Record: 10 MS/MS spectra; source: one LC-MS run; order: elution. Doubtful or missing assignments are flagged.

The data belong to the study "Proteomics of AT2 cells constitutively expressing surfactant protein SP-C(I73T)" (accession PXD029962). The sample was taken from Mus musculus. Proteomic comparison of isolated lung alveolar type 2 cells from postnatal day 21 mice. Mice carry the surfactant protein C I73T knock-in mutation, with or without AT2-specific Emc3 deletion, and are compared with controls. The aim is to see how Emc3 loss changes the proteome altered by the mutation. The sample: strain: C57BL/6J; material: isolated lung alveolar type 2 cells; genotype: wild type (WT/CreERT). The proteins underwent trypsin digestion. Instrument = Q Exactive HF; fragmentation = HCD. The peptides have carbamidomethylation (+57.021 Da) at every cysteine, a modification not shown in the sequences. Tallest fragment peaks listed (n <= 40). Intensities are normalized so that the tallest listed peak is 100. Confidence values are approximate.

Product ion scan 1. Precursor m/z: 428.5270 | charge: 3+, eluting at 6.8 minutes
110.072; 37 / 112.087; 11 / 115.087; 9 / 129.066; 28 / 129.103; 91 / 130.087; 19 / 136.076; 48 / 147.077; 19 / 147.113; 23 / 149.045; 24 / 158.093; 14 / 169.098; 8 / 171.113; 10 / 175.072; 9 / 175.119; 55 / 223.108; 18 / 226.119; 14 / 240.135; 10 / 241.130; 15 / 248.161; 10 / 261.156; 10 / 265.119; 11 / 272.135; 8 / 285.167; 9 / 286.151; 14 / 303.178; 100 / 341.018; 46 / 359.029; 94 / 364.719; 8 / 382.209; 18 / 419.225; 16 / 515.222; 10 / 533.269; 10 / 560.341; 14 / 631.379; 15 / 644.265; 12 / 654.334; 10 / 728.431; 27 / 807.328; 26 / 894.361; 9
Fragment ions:
y(1)	175.119
y(2)	303.178
b(2)	175.072
y(1)-NH3	158.093
y(2)-H2O	285.167
y(2)-NH3	286.151
a(2)	147.077
int QDRD	515.222
imm(R-NH3)	112.087
imm(Y)	136.076
Peptide call: SSYEQDRDQR
How sure: 80%

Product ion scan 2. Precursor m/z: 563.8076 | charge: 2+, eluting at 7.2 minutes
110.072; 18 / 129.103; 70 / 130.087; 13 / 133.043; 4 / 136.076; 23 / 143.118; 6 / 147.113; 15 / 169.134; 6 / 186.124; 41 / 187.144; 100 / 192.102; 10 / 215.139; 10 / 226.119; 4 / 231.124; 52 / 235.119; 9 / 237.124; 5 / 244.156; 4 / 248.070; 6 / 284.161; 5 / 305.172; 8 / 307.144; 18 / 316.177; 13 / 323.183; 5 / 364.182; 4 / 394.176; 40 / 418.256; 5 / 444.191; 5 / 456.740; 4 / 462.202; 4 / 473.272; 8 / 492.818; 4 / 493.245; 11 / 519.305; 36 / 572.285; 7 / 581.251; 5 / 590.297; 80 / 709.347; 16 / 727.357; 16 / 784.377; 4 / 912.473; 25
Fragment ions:
y(1)	147.113
y(2)	307.144
y(3)	394.176
y(4)	493.245
y(5)	590.297
y(6)	727.357
y(6) 2+	364.182
y(8)	912.473
y(8) 2+	456.740
b(2)	215.139
y(1)-H2O	129.103
y(1)-NH3	130.087
y(5)-H2O	572.285
y(6)-H2O	709.347
b(5)-H2O	519.305
a(2)	187.144
int GK	186.124
int HP	235.119
int SC	248.070
int PVS	284.161
int GKH	323.183
int PVSC	444.191
imm(H)	110.072
imm(C(cam))	133.043
Peptide call: TLGKHPVSCK
How sure: 99%
Modifications: only the fixed ones; Backbone bonds with an ion: 7 of 9; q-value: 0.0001; Protein's organism: Mus musculus

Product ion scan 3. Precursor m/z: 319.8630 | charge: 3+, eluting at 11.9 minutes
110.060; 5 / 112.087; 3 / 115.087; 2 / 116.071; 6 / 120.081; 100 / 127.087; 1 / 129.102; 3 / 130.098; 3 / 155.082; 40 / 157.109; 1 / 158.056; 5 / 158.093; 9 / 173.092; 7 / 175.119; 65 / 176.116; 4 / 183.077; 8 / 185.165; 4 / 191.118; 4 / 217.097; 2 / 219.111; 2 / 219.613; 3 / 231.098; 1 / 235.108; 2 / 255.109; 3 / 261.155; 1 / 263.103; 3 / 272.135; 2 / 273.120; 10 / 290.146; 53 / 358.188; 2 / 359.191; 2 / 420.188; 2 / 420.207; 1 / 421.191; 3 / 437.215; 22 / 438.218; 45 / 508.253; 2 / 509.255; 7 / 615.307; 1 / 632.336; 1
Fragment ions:
y(2)	261.155
y(5)	632.336
y(1)-H2O	129.102
y(5)-NH3	615.307
a(2)	185.165
Peptide call: LVIQDKNK
How sure: 90%
Modifications: none; Backbone bonds with an ion: 2 of 7; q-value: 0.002; Protein's organism: Mus musculus

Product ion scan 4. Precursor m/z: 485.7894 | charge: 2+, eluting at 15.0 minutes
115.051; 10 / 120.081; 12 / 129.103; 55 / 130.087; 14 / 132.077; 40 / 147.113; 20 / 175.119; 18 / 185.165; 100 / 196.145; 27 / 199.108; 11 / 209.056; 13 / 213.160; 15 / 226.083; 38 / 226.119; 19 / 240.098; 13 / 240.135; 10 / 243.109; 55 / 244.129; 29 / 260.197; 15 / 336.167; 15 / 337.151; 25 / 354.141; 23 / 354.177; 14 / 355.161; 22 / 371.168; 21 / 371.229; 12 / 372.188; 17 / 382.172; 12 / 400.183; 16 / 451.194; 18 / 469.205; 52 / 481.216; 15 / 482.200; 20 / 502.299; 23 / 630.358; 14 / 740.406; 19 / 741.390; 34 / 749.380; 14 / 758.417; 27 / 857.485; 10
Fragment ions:
y(1)	147.113
y(2)	260.197
y(4)	502.299
y(5)	630.358
y(6)	758.417
y(7)	857.485
b(2)	213.160
y(1)-H2O	129.103
y(1)-NH3	130.087
y(3)-NH3	371.229
y(6)-NH3	741.390
a(2)	185.165
int QQN	371.168
Peptide call: LVQQNQLK
How sure: 99%
Modifications: none; Backbone bonds with an ion: 6 of 7; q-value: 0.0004; Protein's organism: Mus musculus

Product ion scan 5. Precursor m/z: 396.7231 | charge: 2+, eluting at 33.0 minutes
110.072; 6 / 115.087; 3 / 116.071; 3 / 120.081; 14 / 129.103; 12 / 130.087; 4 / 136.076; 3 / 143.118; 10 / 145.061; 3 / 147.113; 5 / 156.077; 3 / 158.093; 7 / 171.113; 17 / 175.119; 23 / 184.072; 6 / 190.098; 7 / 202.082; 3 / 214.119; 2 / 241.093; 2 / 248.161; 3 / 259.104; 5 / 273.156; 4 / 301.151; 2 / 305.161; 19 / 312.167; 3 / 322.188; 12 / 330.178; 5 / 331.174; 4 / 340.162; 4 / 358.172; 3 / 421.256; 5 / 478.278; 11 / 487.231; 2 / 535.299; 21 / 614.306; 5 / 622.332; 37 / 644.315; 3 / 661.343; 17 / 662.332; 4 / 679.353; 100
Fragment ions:
y(1)	175.119
y(2)	322.188
y(3)	421.256
y(4)	478.278
y(5)	535.299
y(6)	622.332
y(7)	679.353
b(2)	171.113
y(1)-NH3	158.093
y(2)-NH3	305.161
y(7)-H2O	661.343
y(7)-NH3	662.332
y(7)-H2O 2+	331.174
a(2)	143.118
int GS	145.061
int GSG-H2O	184.072
int GSG	202.082
int GGV	214.119
int GSGG	259.104
int SGGV	301.151
imm(F)	120.081
Peptide call: IGSGGVFR
How sure: 99%
Modifications: none; Backbone bonds with an ion: 7 of 7; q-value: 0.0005; Protein's organism: Mus musculus

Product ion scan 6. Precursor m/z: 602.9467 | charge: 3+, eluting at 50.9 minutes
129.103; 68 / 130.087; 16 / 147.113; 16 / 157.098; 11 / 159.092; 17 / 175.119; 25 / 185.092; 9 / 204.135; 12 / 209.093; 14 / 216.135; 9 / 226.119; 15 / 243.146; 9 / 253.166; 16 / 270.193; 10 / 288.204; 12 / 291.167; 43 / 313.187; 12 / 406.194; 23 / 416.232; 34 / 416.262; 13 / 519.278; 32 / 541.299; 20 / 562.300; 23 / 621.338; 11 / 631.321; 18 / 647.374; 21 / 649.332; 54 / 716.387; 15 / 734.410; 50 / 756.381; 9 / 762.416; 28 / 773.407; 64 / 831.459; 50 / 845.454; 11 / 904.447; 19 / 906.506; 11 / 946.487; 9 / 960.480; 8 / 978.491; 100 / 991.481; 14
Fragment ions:
y(1)	175.119
y(2)	288.204
y(3)	416.262
y(5)	716.387
y(6)	773.407
y(7)	904.447
y(8)	991.481
b(2)	243.146
y(2)-H2O	270.193
y(6)-NH3	756.381
b(2)-NH3	226.119
imm(W)	159.092
Peptide call: NKSNEDQSMGNWQIR
How sure: 99%
Modifications: none; Backbone bonds with an ion: 8 of 14; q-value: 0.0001; Protein's organism: Mus musculus

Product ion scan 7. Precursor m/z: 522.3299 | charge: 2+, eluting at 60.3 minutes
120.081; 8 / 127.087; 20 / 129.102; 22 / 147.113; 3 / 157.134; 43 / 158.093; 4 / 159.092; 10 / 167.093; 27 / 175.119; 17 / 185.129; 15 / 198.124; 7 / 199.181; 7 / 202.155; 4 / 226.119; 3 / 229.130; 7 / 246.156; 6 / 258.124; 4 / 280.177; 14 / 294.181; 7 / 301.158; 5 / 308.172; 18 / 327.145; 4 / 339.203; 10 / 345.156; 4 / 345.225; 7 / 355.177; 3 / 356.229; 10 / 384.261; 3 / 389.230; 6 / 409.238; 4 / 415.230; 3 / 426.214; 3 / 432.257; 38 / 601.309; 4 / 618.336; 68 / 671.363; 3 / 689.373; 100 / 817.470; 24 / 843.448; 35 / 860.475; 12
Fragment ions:
y(1)	147.113
y(7)	817.470
y(7) 2+	409.238
y(1)-H2O	129.102
a(2)	199.181
Peptide call: ILLTNIQTK
How sure: 50%
Runners-up: KKQEALVAR picked at isotope +1 [5%]

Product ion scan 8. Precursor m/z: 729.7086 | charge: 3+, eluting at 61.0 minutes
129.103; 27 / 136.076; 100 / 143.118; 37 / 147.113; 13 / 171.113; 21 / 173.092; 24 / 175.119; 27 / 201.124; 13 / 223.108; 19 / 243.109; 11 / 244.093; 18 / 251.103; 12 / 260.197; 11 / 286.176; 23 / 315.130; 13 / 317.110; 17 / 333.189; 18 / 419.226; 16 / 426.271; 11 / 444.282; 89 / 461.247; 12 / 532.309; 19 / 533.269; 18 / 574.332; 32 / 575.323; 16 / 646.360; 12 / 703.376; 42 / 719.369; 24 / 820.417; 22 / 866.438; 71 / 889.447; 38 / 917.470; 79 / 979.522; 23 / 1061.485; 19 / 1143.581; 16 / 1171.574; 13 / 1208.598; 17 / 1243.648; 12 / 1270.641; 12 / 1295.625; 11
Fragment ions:
y(1)	175.119
y(3)	333.189
y(5)	533.269
y(7)	719.369
y(8)	820.417
y(9)	917.470
b(2)	171.113
b(11)	1171.574
b(12)	1270.641
y(4)-NH3 2+	223.108
a(2)	143.118
a(11)	1143.581
int SVV	286.176
imm(Y)	136.076
Peptide call: AVYEDRPPGSVVPTSVAEASR
How sure: 90%
Modifications: none; Backbone bonds with an ion: 8 of 20; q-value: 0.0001; Protein's organism: Mus musculus
Likely interfering peptide: YSNDLYELQASR/2 at m/z 729.85, with b(2) 251.103, y(4) 461.247, y(5) 574.332, y(6) 703.376, y(7) 866.438, y(8) 979.522, y(10) 1208.598, y(11) 1295.625

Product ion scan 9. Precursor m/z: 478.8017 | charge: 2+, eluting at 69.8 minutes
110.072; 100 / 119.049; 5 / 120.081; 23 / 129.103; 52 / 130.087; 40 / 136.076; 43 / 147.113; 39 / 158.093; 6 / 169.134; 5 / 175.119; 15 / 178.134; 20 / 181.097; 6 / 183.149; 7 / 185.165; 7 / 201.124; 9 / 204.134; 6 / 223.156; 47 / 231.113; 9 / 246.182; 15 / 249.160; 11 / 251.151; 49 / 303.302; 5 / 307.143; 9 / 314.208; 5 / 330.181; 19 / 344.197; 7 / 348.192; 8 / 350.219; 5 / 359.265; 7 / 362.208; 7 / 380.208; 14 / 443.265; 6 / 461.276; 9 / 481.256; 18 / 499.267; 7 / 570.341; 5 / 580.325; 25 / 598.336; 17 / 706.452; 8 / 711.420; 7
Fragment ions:
y(1)	147.113
y(2)	246.182
y(3)	359.265
y(6)	706.452
b(2)	251.151
b(4)	499.267
b(5)	598.336
b(6)	711.420
y(1)-H2O	129.103
y(1)-NH3	130.087
b(3)-H2O	380.208
b(4)-H2O	481.256
b(5)-H2O	580.325
a(2)	223.156
a(5)	570.341
int TV	201.124
int TVL	314.208
int FTV-H2O	330.181
int LFT-H2O	344.197
int FTV	348.192
int LFT	362.208
int LFTV	461.276
imm(H)	110.072
imm(F)	120.081
Peptide call: HLFTVLVK
How sure: 99%
Modifications: none; Backbone bonds with an ion: 5 of 7; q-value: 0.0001

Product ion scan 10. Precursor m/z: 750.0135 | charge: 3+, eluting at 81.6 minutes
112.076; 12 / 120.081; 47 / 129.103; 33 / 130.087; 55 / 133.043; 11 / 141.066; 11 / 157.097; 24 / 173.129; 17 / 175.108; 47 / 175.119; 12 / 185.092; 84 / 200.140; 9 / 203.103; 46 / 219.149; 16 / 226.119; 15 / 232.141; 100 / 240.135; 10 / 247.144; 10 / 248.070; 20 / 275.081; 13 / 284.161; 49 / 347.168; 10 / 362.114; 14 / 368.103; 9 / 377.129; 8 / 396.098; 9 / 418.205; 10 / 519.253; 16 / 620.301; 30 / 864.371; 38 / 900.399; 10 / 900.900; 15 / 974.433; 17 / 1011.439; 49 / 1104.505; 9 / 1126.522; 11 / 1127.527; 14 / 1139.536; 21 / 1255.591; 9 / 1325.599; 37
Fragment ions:
y(1)	175.119
y(2)	232.141
y(3)	347.168
y(4)	418.205
y(5)	519.253
y(6)	620.301
y(8)	864.371
y(9)	1011.439
y(10)	1139.536
y(12)	1325.599
y(16) 2+	900.399
b(2)	203.103
b(2)-H2O	185.092
b(3)-H2O	284.161
a(2)	175.108
int VF-CO	219.149
int VF	247.144
int SC	248.070
int CN	275.081
int SCN	362.114
imm(F)	120.081
imm(C(cam))	133.043
y(16) 2+ 13C	900.900
Peptide call: TTVFSCNLGEKFDETTADGR
How sure: 99%
Modifications: only the fixed ones; Backbone bonds with an ion: 12 of 19; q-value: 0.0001; Protein's organism: Mus musculus